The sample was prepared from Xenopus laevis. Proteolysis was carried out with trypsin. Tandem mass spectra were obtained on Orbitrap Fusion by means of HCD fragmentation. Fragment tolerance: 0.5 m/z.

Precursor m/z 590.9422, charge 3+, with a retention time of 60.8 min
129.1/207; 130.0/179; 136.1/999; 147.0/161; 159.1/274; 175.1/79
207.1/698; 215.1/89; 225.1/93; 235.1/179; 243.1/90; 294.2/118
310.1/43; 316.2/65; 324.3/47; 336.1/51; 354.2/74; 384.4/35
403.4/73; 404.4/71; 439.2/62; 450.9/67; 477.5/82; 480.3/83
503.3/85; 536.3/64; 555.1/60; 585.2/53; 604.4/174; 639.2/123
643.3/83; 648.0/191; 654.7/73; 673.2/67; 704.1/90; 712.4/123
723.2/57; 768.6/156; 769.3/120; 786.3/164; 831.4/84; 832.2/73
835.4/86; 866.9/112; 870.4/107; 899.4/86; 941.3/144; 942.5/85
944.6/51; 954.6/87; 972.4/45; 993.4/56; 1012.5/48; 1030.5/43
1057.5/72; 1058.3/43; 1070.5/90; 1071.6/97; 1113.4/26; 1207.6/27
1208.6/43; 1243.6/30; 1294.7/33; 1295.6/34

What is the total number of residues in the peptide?
Its length is 14 residues.

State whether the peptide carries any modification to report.
The answer is no.

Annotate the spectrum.
mz,ion
147.0,y1
294.2,y2
480.3,y3
723.2,y5
870.4,y6
941.3,y7
1070.5,y8
1207.6,y9
604.4,y9^2
648.0,y10^2
712.4,y11^2
769.3,y12^2
235.1,b2
129.1,y1-H2O
1030.5,b9-H2O
207.1,a2
639.2,y10-NH3^2 or y10-H2O^2
136.1,imm. Y
159.1,imm. W
942.5,y7 isotope

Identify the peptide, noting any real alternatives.
AYLESHEAFNEWFK, 0.99

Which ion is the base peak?
You are looking at imm. Y at m/z 136.1, which corresponds to the immonium ion of tyrosine.

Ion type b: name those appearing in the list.
b2.

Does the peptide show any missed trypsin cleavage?
Zero.